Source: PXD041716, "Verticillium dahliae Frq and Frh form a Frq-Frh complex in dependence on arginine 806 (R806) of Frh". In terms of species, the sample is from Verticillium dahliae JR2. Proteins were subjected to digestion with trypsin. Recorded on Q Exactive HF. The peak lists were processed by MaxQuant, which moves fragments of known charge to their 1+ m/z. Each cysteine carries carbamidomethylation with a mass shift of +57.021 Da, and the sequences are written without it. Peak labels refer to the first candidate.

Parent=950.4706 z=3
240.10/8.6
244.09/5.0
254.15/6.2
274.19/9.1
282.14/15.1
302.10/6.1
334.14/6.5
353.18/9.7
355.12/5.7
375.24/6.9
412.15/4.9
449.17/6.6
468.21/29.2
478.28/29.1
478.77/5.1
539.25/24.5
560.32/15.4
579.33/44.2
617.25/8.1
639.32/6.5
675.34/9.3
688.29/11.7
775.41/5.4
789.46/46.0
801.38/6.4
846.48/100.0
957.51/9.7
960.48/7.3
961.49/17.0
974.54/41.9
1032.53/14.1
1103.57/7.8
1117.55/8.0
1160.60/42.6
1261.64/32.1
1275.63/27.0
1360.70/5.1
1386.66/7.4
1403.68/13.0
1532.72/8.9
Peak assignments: 274.19 is y2+ +VR, 478.28 is y4+ +GF, 579.33 is y5+ +T, 789.46 is y7+ +PI, 846.48 is y8+ +G, 974.54 is y9+ +Q, 1103.57 is y10+ +E, 1160.60 is y11+ +G, 1275.63 is y12+ +D, 1403.68 is y13+ +Q, 1117.55 is b11+, 957.51 is y9-NH3+, 478.77 is y9-H2O++, 1386.66 is y13-NH3+, 617.25 is b6-H2O+, 688.29 is b7-H2O+, 801.38 is b8-H2O+, 244.09 is int. QD, 302.10 is int. GED, 334.14 is int. FGE, 449.17 is int. FGED
ID: SVFGEDALANLSIEQDGEQGPITGFVR
Conf.: 90%
PTMs: none
Chemical formula: C124H193N33O44
Monoisotopic mass: 2848.3879 Da
Mass error: +0.7 ppm
Stretches of unproven order: S1-L11, S12-E14, P21-I22, G24-F25, V26-R27